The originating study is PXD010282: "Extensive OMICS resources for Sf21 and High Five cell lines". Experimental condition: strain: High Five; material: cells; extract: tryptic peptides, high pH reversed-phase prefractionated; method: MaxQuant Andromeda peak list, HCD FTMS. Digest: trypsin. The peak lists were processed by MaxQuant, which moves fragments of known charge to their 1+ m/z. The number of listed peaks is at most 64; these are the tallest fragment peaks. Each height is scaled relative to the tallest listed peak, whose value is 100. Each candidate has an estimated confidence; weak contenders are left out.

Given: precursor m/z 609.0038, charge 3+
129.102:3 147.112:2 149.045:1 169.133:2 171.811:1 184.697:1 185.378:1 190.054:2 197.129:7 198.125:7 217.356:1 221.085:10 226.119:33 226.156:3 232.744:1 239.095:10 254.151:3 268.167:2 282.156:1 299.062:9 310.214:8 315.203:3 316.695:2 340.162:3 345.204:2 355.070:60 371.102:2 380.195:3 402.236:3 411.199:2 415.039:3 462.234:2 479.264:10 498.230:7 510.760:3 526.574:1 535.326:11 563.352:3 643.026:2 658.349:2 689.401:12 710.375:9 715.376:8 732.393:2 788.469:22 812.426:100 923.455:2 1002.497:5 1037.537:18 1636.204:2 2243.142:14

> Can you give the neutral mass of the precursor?
Take the m/z, subtract 1.00728, multiply what remains by 3, and you get 1823.990 Da.

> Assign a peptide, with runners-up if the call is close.
PVLPQPGVPQPGGQASPAK (confident)

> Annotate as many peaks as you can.
y1	147.112
y3	315.203
y4	402.236
y7	658.349
y8	715.376
y9	812.426
y11	1037.537
b2	197.129
b3	310.214
b5	535.326
b7	689.401
b8	788.469
y1-H2O	129.102
y10-NH3	923.455
y10-NH3^2	462.234
y11-NH3^2	510.760
a2	169.133
int PQ-CO	198.125
int PQ	226.119
int PGV	254.151
int QPGG	340.162
int PQPG	380.195
int PGGQA	411.199
int PQPGV	479.264
int PGGQAS	498.230

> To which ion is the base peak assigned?
The identity of the m/z 812.426 peak is y9: the last 9 residues (PGGQASPAK), charge 1+.

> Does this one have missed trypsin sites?
There are none.

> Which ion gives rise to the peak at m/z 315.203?
The peak at m/z 315.203 belongs to y3, i.e. the last 3 residues (PAK), charge 1+.

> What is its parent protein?
Protein piccolo isoform X1 (LOC118276143, A0A9R0ECE3, Spodoptera frugiperda), residues 7 to 25 (shared; other genes: 2).